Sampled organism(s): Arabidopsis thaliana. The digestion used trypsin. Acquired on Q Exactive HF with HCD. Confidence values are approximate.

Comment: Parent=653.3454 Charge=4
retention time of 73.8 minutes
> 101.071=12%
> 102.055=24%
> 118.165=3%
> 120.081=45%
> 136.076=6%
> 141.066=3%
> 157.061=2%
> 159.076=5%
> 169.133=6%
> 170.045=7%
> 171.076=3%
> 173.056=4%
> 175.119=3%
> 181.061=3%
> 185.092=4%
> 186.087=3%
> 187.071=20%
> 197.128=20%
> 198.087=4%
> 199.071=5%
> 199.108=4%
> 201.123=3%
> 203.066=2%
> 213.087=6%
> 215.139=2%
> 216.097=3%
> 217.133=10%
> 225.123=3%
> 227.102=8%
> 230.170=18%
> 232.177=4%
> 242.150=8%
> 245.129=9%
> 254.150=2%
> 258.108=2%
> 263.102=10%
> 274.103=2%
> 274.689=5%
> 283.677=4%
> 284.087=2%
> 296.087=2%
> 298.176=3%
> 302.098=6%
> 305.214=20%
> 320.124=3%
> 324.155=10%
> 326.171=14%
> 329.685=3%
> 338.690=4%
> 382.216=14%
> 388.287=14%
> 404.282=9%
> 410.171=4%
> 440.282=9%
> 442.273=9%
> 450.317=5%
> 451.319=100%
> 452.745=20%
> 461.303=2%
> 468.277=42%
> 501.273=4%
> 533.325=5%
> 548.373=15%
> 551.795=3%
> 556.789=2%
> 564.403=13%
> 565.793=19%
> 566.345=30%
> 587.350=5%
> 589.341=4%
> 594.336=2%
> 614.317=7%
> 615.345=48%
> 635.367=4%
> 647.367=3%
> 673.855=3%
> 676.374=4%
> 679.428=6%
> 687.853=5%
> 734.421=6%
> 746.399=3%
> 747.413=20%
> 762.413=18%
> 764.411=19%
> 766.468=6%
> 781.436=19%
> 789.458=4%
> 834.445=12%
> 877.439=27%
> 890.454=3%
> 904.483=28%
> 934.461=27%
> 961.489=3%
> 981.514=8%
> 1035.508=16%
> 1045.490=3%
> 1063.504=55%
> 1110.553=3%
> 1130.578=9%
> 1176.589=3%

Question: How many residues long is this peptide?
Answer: The peptide is 19 residues long.

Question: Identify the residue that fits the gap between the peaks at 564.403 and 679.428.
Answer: Spacing 115.025 -> aspartate (D), residue mass 115.027.

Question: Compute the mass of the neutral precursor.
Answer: Taking the proton mass 1.00728 off the m/z and then multiplying by 4 gives 2609.352 Da.

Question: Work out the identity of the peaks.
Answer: immonium E 102.055, immonium F 120.081, GGA internal 186.087, AGE internal 258.108, GES internal 274.103, tag ion 305.214, PEP internal 324.155, LDP internal 326.171, b3-H2O++ 329.685, b3++ 338.690, b1 442.273, y1 451.319, b5++ 452.745, b6++ 501.273, b7-H2O++ 556.789, y2 564.403, b7++ 565.793, b2 589.341, b8++ 614.317, b3 676.374, y3 679.428, b9++ 687.853, y4 766.468, b4 789.458, b5 904.483, b7 1130.578

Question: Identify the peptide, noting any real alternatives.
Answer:
#1 [TMTpro]-HFSLDPEPFVGGAGESDIK[TMTpro] (confident)
Further peaks fit a co-eluting peptide: [TMTpro]-YFFDGEIQSDK[TMTpro] (3+, m/z 653.01): y2 566.345, b2 615.345, b3 762.413, y4 781.436, b4 877.439, b5 934.461, b6 1063.504, b7 1176.589